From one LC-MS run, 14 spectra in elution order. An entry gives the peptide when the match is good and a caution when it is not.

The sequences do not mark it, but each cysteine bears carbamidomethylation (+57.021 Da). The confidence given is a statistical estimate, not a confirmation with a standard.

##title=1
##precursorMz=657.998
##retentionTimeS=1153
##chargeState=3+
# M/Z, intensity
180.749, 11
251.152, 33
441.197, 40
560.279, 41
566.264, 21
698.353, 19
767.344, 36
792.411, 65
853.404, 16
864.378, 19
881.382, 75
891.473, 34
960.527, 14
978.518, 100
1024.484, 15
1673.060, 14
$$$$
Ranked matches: {"LHNNSSNNISVTTQSDIK": "fairly confident, 90%"}
Assigned peaks:
- y9, 978.52
- b8, 881.38
- y7, 792.41
- b8²⁺, 441.20
- b7, 767.34
- y8, 891.47
- b2, 251.15
- b5, 566.26

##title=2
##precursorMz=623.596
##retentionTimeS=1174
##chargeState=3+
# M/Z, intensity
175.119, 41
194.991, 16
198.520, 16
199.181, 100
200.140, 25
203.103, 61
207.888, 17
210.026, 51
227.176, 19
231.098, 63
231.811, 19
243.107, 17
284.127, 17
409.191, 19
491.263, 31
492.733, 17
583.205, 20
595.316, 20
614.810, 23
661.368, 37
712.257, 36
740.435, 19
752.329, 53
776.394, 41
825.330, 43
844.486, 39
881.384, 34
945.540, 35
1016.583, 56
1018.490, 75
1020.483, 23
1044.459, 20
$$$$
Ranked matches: {"DDTHNELYEEGNNYR": "fairly confident, 90%"}
Assigned peaks:
- y6, 752.33
- b7, 825.33
- y1, 175.12
- b6, 712.26
- y7, 881.38
- b5, 583.21

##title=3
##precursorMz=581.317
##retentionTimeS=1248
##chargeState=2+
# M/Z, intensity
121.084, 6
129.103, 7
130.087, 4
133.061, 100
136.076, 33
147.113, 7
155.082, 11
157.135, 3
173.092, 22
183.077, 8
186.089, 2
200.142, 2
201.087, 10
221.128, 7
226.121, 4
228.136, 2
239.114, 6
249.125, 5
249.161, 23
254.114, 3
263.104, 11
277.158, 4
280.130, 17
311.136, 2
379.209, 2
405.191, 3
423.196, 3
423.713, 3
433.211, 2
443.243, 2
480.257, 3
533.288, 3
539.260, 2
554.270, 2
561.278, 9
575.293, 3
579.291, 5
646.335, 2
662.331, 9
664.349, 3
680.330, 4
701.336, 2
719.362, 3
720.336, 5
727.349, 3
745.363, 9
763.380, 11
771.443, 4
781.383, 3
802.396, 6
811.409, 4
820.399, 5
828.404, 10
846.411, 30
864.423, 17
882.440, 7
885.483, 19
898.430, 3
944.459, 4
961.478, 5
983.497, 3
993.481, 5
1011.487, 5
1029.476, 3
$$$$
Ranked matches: {"YINSSHLSLK": "fairly confident, 90%"}
Assigned peaks:
- immonium Y, 136.08
- a2, 249.16
- y8, 885.48
- y1-H2O, 129.10
- y1, 147.11
- y1-NH3, 130.09
- y7, 771.44
- b2, 277.16
- y8²⁺, 443.24

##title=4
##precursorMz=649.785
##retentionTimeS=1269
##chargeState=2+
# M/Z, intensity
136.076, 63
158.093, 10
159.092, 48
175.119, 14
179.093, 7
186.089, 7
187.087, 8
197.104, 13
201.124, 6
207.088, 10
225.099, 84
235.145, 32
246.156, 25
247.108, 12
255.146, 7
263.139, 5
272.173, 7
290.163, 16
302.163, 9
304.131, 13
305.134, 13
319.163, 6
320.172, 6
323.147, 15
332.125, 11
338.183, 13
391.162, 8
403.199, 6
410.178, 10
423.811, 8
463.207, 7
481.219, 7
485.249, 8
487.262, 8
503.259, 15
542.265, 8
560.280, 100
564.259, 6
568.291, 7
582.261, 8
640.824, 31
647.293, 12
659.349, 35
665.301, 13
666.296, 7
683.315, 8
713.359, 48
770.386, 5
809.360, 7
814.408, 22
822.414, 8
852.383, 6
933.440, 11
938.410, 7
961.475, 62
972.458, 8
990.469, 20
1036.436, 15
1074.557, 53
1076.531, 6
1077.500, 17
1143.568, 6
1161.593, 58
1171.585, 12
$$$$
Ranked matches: {"YVDDENMIDGK": "tentative, 60%"}
Assigned peaks:
- immonium Y, 136.08
- a2, 235.15
- y9, 1036.44
- y3, 319.16
- b2, 263.14
Looks chimeric with: HSIFTPETNPR [z=2] - y1 175.12, b2 225.10, y2 272.17, b3 338.18, b4 485.25, y4 487.26, y6 713.36, y7 814.41, y8 961.48, y9 1074.56, y10 1161.59

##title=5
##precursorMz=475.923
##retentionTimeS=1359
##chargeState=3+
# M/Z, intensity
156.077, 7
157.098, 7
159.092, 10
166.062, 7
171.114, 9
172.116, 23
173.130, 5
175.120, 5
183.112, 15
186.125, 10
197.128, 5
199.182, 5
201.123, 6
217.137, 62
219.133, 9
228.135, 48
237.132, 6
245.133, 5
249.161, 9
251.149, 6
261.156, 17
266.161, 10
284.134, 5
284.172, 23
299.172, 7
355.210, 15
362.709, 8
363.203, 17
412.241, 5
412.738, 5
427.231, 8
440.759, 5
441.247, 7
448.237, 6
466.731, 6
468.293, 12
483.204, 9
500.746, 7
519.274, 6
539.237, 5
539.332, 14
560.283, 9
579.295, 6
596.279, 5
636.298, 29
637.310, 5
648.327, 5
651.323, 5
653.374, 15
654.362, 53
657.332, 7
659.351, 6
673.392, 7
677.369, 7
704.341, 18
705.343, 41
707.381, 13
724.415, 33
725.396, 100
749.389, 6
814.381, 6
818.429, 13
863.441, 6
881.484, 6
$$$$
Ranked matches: {"INVVHNIPYNDK": "fairly confident, 90%"}
Assigned peaks:
- b2, 228.14
- y5, 636.30
- y8²⁺, 500.75
- b6, 677.37
- y7, 863.44
- y6, 749.39
- b6-H2O, 659.35
- y4, 539.24
- y11-NH3²⁺, 648.33

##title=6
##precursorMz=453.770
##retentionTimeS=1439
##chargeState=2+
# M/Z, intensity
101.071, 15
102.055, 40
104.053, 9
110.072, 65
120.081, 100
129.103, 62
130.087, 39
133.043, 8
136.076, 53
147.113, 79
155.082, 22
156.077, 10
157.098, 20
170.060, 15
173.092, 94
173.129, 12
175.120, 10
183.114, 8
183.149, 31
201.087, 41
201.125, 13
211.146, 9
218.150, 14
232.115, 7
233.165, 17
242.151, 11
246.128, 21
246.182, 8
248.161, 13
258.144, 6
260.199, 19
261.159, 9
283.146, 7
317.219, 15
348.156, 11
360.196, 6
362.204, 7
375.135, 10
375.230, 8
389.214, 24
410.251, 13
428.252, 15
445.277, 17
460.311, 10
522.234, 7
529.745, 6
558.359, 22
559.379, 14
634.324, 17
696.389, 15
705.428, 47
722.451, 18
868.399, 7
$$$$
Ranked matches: {"SPYVVLTK": "confident, 99%"}
Assigned peaks:
- y1, 147.11
- y1-H2O, 129.10
- immonium Y, 136.08
- y6-NH3, 705.43
- y1-NH3, 130.09
- a2, 157.10
- y6, 722.45
- y5, 559.38
- y2, 248.16
- y7²⁺, 410.25
- b3, 348.16
- y4, 460.31

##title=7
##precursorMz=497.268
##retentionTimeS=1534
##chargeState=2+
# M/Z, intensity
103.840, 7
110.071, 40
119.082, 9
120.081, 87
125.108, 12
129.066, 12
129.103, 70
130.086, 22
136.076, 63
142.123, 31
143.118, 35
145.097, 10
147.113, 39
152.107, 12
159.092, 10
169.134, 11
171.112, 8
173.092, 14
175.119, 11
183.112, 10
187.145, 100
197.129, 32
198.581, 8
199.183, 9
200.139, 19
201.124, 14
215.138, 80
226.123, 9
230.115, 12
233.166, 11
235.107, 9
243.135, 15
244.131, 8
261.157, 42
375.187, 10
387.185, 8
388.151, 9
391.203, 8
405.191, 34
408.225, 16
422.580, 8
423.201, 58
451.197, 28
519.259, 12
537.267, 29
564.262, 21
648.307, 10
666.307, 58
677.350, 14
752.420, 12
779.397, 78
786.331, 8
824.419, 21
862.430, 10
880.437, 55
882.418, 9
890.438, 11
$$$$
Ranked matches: {"LTIEEFNK": "confident, 99%"}
Assigned peaks:
- a2, 187.15
- immonium F, 120.08
- b2, 215.14
- y6, 779.40
- y1-H2O, 129.10
- y5, 666.31
- y7, 880.44
- y2, 261.16
- y1, 147.11
- b2-H2O, 197.13
- y4, 537.27
- y1-NH3, 130.09
- y3, 408.23
- internal IE, 243.14
- y4-H2O, 519.26
- y7-H2O, 862.43
- y5-H2O, 648.31
- y2-NH3, 244.13
- y3-NH3, 391.20

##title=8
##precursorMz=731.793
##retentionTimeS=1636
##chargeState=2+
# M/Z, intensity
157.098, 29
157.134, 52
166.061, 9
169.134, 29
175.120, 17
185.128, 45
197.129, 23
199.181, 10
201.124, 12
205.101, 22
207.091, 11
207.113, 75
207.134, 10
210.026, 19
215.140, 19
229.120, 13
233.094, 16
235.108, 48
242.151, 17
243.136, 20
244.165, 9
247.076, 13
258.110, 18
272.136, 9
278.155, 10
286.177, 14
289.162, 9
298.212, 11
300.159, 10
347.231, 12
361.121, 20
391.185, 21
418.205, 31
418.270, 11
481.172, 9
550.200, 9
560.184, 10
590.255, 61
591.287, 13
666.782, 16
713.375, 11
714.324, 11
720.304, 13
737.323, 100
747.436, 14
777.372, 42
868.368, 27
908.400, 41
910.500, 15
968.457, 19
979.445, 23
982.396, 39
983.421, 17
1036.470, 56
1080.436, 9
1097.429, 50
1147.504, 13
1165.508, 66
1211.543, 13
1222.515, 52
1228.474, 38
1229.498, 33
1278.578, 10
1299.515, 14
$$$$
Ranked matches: {"YAMDNMFGDENR": "confident, 99%"}
Assigned peaks:
- y6, 737.32
- a2, 207.11
- y5, 590.26
- y9, 1097.43
- b2, 235.11
- y8, 982.40
- y10, 1228.47
- y3, 418.21
- y7, 868.37
- internal MDN, 361.12
- y1, 175.12
- y11, 1299.52
- y6-NH3, 720.30
- y2, 289.16
- b4, 481.17
- y2-NH3, 272.14
Looks chimeric with: ALIEGAMGESIDEK [z=2] - b2 185.13, b3 298.21, y3 391.19, y8 908.40, y9 979.45, y10 1036.47, y11 1165.51

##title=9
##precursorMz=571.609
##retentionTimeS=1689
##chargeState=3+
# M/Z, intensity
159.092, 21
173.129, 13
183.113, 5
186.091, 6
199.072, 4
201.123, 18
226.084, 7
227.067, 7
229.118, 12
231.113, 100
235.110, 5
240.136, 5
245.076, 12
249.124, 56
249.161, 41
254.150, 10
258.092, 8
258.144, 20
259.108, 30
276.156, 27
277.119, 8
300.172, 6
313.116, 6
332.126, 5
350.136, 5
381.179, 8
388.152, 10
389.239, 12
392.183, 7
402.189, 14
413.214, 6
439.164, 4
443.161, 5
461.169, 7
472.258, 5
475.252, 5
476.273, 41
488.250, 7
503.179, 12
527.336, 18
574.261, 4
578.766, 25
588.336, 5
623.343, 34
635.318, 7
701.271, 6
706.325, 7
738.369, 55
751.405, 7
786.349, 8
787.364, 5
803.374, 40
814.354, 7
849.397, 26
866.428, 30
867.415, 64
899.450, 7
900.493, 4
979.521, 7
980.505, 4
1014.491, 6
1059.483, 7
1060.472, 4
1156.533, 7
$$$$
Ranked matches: {"ENSILPCLCNVHEK": "fairly confident, 90%"}
Assigned peaks:
- y2, 276.16
- y9²⁺, 578.77
- y2-H2O, 258.14
- y6, 786.35
- y10²⁺, 635.32
- b2-H2O, 226.08
- y7, 899.45
- y8, 1059.48
- b2-NH3, 227.07
- y9, 1156.53
- b3-H2O, 313.12
- y3, 413.21
Looks chimeric with: EFEDFSLEK [z=2] - b2 277.12, y3 389.24, y4 476.27, y5 623.34, y6 738.37, y7 867.42

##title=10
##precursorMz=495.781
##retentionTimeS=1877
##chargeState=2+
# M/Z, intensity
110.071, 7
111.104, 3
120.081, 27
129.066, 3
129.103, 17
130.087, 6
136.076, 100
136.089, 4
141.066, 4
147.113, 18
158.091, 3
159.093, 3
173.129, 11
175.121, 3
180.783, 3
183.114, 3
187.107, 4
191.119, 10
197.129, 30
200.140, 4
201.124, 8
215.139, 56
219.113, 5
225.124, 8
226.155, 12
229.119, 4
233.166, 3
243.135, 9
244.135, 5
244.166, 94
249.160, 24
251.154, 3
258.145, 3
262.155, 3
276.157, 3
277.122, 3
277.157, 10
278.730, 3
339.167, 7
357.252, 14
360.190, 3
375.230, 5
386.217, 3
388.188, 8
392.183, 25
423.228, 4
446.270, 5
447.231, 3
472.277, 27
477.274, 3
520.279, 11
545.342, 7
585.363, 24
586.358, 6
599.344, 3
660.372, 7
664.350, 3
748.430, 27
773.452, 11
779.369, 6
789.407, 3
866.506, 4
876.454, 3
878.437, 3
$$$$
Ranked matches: {"ELYIDIPK": "confident, 99%"}
Assigned peaks:
- immonium Y, 136.08
- y2, 244.17
- a2, 215.14
- y4, 472.28
- y6, 748.43
- internal YID, 392.18
- internal LY-CO, 249.16
- y5, 585.36
- y1, 147.11
- y1-H2O, 129.10
- y3, 357.25
- y2-H2O, 226.16
- internal LY, 277.16
- b2, 243.14
- b2-H2O, 225.12
- internal ID-CO, 201.12
- b3-H2O, 388.19
- y1-NH3, 130.09
- internal ID, 229.12

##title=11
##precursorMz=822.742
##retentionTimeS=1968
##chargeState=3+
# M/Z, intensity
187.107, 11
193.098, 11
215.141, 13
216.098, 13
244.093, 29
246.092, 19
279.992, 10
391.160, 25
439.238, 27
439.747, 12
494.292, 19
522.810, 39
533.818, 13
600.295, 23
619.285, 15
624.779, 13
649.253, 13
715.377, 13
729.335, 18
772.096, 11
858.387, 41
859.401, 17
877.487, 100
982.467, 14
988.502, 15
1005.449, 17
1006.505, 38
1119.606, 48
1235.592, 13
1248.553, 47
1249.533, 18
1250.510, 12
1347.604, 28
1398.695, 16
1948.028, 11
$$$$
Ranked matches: {"KNEDIEEFQDVIEPTNAAYIK": "fairly confident, 90%"}
Assigned peaks:
- y8, 877.49
- y10, 1119.61
- b10, 1248.55
- b7, 858.39
- y9, 1006.51
- internal NE, 244.09
- b11, 1347.60
- y8²⁺, 439.24
- internal FQD, 391.16
- b5, 600.30
- y4, 494.29
- b6, 729.34
- b8, 1005.45
- y9-H2O, 988.50
- internal TN, 216.10
- b10²⁺, 624.78

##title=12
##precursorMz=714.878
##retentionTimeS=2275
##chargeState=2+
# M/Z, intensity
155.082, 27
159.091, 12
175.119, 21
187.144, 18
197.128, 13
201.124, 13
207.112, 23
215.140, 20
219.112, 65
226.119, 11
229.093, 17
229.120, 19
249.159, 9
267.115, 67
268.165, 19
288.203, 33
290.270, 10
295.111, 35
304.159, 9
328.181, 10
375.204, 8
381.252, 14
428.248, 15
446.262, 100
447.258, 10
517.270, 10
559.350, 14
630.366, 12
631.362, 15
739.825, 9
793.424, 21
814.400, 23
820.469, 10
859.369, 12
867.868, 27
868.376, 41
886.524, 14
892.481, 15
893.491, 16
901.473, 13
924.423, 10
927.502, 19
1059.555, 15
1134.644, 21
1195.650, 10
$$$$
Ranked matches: {"YMFTDVLIPTTK": "fairly confident, 90%"}
Assigned peaks:
- y4, 446.26
- a2, 267.12
- b2, 295.11
- y10, 1134.64
- y4-H2O, 428.25
- y5, 559.35
- y8, 886.52

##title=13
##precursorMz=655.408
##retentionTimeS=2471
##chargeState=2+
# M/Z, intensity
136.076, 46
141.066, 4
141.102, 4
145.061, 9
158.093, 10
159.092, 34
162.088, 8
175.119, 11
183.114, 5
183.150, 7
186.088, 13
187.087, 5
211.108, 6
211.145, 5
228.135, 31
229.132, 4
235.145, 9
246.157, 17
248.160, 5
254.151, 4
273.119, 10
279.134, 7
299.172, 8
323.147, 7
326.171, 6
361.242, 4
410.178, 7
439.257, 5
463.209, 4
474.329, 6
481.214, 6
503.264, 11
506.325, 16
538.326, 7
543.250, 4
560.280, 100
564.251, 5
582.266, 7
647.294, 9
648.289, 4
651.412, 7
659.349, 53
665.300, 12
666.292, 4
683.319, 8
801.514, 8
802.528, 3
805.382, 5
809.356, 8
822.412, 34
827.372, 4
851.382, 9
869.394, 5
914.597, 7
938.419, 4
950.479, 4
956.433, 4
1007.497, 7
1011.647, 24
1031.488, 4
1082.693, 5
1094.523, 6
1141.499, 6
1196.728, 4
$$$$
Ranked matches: {"INAPIDLVLLTK": "confident, 99%"}
Assigned peaks:
- b2, 228.14
- y9, 1011.65
- y9²⁺, 506.33
- y7, 801.51
- b3, 299.17
- y8, 914.60
- b2-NH3, 211.11
- y4, 474.33
- y10, 1082.69
- y2, 248.16
- y3, 361.24
- y11, 1196.73
Looks chimeric with: NAHSATTWSGQYVGGAEAR [z=3] - y1 175.12, b2 186.09, y2 246.16, b3 323.15, b4 410.18, b5 481.21, y6 560.28, b6 582.27, y7 659.35, y8 822.41, b8 869.39, y10 1007.50, y11 1094.52, b11 1141.50

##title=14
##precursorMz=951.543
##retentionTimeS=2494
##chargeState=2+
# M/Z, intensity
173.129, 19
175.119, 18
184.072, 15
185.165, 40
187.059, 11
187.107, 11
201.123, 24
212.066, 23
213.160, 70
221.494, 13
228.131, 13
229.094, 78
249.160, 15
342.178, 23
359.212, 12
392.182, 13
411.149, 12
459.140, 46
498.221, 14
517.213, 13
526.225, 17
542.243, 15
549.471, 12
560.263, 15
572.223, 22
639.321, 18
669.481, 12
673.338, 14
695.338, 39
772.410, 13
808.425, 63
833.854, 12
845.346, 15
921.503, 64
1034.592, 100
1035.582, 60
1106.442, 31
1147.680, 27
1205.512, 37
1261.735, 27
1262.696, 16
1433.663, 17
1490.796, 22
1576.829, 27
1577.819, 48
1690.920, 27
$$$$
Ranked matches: {"LVLSNNNIIIIYDLER": "confident, 99%"}
Assigned peaks:
- y8, 1034.59
- b2, 213.16
- y7, 921.50
- y6, 808.43
- a2, 185.17
- y5, 695.34
- y10, 1261.74
- y13, 1576.83
- y9, 1147.68
- internal NNI, 342.18
- y1, 175.12
- internal IYD, 392.18

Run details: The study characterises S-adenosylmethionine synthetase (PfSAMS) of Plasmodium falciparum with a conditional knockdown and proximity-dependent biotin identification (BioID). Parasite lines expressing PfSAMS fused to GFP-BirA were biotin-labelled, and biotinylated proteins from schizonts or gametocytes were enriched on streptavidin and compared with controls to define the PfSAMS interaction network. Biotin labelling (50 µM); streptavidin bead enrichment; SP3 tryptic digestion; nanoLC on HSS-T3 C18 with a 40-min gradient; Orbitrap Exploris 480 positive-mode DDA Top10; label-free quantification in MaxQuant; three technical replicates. The sample: organism: Plasmodium falciparum; strain: NF54; extract: streptavidin pull-down of biotinylated proteins; method: nanoLC-MS/MS Orbitrap Exploris 480 DDA positive mode. The peptides come from proteins digested with trypsin. Fragmentation | HCD.